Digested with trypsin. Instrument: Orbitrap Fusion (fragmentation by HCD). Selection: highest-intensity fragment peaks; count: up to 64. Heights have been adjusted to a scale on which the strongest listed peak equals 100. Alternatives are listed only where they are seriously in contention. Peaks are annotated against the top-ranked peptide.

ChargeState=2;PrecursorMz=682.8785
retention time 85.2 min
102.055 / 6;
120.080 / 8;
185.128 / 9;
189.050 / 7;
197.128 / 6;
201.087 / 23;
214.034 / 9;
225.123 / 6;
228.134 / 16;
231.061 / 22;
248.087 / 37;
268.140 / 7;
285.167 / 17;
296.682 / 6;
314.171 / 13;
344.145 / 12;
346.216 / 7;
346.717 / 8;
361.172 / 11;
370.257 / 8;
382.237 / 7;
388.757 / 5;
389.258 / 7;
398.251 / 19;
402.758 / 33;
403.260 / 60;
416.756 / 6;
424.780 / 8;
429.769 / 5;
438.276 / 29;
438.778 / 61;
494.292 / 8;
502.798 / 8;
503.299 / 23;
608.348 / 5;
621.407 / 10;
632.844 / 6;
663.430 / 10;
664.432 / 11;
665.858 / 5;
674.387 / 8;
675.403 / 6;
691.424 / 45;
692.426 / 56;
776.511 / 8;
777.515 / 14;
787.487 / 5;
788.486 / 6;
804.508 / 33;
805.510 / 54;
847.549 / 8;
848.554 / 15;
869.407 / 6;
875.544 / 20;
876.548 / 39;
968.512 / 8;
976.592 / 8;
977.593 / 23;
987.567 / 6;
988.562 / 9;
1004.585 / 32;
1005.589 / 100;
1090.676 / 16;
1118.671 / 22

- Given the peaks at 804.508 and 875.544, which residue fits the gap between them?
  The distance between the peaks is 71.036, which fits the residue mass of alanine (A), 71.037.

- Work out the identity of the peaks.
  y(2) = 248.09, y(3) = 361.17, b(2) = 285.17, b(3) = 398.25, b(6) = 691.42, b(6)++ = 346.22, b(7) = 804.51, b(7)++ = 402.76, b(8) = 875.54, b(8)++ = 438.28, b(9) = 1004.59, b(9)++ = 502.80, y(2)-NH3 = 231.06, y(3)-NH3 = 344.15, b(2)-NH3 = 268.14, b(7)-NH3 = 787.49, b(9)-NH3 = 987.57, a(3) = 370.26, a(6) = 663.43, a(7) = 776.51, a(8) = 847.55, a(9) = 976.59, internal LAE = 314.17, immonium E = 102.06

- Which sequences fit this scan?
  QRIPPVLAELND
Chance of being right: 0.99